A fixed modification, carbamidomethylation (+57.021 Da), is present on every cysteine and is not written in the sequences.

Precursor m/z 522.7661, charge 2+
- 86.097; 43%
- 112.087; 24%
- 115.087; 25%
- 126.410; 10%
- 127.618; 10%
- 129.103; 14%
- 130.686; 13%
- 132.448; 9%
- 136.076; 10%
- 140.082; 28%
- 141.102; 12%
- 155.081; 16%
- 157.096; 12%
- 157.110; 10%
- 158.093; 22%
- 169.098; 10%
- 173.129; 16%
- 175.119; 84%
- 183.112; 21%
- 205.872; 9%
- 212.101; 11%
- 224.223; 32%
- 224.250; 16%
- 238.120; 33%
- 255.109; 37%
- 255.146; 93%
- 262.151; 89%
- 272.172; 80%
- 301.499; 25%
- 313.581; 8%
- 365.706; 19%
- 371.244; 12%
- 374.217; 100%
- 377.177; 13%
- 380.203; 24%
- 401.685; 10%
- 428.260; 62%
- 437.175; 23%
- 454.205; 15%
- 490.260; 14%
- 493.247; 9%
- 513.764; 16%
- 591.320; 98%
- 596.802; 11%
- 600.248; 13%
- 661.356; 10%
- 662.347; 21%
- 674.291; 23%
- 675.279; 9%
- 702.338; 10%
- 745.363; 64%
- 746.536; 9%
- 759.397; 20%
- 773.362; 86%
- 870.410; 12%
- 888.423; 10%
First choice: (pyro)-QADRYGVPR (prob. 0.99)
Mods: cyclisation to pyroglutamate on the N-terminus | Formula: C45H69N15O14 | Calculated monoisotopic mass: 1043.5148 Da | Precursor mass error: +2.7 ppm | Explained intensity: 59% | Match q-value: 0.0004 | From protein: Elongation factor G (fusA, A0ABY6IAE1) | Protein positions: 127-135 | Species: Streptomyces peucetius | Order not shown by the fragments: Q1-D3
Marked peaks:
- 86.097; 43% "unknown"
- 112.087; 24% "immonium R-NH3"
- 115.087; 25% "unknown"
- 126.410; 10% "unknown"
- 127.618; 10% "unknown"
- 129.103; 14% "internal GV-CO"
- 130.686; 13% "unknown"
- 132.448; 9% "unknown"
- 136.076; 10% "immonium Y"
- 140.082; 28% "unknown"
- 141.102; 12% "unknown"
- 155.081; 16% "a2"
- 157.096; 12% "internal GV"
- 157.110; 10% "y1-H2O"
- 158.093; 22% "y1-NH3"
- 169.098; 10% "unknown"
- 173.129; 16% "unknown"
- 175.119; 84% "y1"
- 183.112; 21% "unknown"
- 205.872; 9% "unknown"
- 212.101; 11% "unknown"
- 224.223; 32% "unknown"
- 224.250; 16% "unknown"
- 238.120; 33% "unknown"
- 255.109; 37% "unknown"
- 255.146; 93% "y2-NH3"
- 262.151; 89% "unknown"
- 272.172; 80% "y2"
- 301.499; 25% "unknown"
- 313.581; 8% "unknown"
- 365.706; 19% "y6-NH3++"
- 371.244; 12% "y3"
- 374.217; 100% "y6++"
- 377.177; 13% "unknown"
- 380.203; 24% "unknown"
- 401.685; 10% "unknown"
- 428.260; 62% "y4"
- 437.175; 23% "b4-NH3"
- 454.205; 15% "b4"
- 490.260; 14% "unknown"
- 493.247; 9% "unknown"
- 513.764; 16% "p-H2O++"
- 591.320; 98% "y5"
- 596.802; 11% "unknown"
- 600.248; 13% "b5-NH3"
- 661.356; 10% "unknown"
- 662.347; 21% "unknown"
- 674.291; 23% "b6"
- 675.279; 9% "unknown"
- 702.338; 10% "unknown"
- 745.363; 64% "a7"
- 746.536; 9% "unknown"
- 759.397; 20% "unknown"
- 773.362; 86% "b7"
- 870.410; 12% "b8"
- 888.423; 10% "unknown"

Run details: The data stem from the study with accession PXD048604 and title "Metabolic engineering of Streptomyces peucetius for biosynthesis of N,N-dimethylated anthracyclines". Sample: Streptomyces peucetius subsp. caesius. Digest: trypsin. Measured on Q Exactive HF (HCD).